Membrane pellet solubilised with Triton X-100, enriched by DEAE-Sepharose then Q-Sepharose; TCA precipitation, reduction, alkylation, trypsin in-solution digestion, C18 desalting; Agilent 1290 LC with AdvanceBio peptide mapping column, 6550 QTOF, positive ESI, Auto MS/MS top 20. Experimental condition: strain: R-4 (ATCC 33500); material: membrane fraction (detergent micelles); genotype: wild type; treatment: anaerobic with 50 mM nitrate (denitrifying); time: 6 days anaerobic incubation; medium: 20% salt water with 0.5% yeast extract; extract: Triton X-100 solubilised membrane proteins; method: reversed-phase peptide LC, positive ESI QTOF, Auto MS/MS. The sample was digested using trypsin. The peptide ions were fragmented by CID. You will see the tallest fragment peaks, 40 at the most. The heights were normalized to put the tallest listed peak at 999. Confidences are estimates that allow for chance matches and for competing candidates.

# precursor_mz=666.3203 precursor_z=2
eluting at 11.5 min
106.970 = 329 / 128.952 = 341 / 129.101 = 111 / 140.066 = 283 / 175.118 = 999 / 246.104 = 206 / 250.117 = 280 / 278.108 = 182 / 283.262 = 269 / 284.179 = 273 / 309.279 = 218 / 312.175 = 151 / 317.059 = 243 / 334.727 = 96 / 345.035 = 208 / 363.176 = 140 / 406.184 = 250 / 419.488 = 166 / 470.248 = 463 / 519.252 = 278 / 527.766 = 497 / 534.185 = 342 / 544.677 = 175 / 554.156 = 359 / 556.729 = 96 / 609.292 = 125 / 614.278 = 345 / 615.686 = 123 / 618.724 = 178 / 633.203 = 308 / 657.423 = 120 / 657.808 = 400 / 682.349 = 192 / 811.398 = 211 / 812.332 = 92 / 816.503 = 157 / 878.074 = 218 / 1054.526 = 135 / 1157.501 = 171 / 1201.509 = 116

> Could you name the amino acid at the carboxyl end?
R, that is, arginine.

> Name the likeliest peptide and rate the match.
1) NYDKEEIQHR [very strong]

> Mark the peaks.
175.118 y1
250.117 a2
278.108 b2
312.175 y2
470.248 y7^2
519.252 y8-17^2
527.766 y8^2
609.292 y9^2
657.808 parent-17^2
682.349 y5
811.398 y6
1054.526 y8
1157.501 b9

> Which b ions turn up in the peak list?
b2 and b9.

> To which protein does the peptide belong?
ABC-type D-xylose/L-arabinose transporter (malK, I3R823), residues 104 to 113.

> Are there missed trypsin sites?
Missed cleavages: 1; C-terminal to K4.

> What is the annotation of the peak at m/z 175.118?
The signal at m/z 175.118 corresponds to y1, namely the last residue (R), charge 1+.